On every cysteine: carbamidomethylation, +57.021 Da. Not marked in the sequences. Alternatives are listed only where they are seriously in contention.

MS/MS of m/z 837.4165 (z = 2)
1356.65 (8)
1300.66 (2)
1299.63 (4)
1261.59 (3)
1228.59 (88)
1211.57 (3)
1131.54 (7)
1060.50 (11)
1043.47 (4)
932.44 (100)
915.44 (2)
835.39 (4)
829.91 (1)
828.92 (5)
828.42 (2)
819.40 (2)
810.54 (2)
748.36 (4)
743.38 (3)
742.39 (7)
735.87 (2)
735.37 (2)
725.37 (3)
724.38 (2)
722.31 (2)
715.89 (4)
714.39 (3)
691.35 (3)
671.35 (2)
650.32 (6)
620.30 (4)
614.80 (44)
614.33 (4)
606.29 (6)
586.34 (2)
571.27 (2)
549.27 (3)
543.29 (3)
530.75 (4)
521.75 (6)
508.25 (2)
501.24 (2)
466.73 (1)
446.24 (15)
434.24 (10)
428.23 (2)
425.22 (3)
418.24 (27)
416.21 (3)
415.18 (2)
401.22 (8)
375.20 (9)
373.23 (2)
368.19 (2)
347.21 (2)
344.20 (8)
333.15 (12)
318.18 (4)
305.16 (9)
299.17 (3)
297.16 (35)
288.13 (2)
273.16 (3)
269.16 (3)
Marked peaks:
- 297.16: int PAQ
- 318.18: b3+
- 347.21: a4+
- 368.19: int APAQ
- 375.20: b4+
- 418.24: a5+
- 428.23: b5-H2O+
- 434.24: y4+
- 446.24: b5+
- 466.73: y10++
- 521.75: y11-H2O++
- 530.75: y11++
- 543.29: b6+
- 549.27: y5+
- 586.34: a7+
- 606.29: y13-NH3++
- 614.33: b7+
- 614.80: y13++
- 620.30: y6+
- 650.32: y14++
- 691.35: y7+
- 714.39: a8+
- 724.38: b8-H2O+
- 725.37: b8-NH3+
- 735.37: y16++
- 735.87: y16++ isotope
- 742.39: b8+
- 748.36: y8+
- 828.42: prec-H2O++
- 835.39: y9+
- 932.44: y10+
- 1043.47: y11-NH3+
- 1060.50: y11+
- 1131.54: y12+
- 1211.57: y13-NH3+
- 1228.59: y13+
- 1299.63: y14+
- 1356.65: y15+
Peptide matches: {"GFLGAPAQPSGAADTSAR": "99%"}
Molecular formula: C71H112N22O25; Error: +0.9 ppm; Explained intensity: 83%; Bond coverage: 13 of 17; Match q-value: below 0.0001; Source protein: Conserved domain protein (MXAN_2993, Q1D821); Location: 662-679; Precursor neutral mass: 1672.818 Da

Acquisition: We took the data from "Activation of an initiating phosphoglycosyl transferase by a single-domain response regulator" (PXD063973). Organism of origin: Myxococcus xanthus DK 1622. Conditions of this sample: strain: DK1622 background; material: cells. Proteolytic enzyme: trypsin. Setup: Orbitrap Exploris 480, HCD.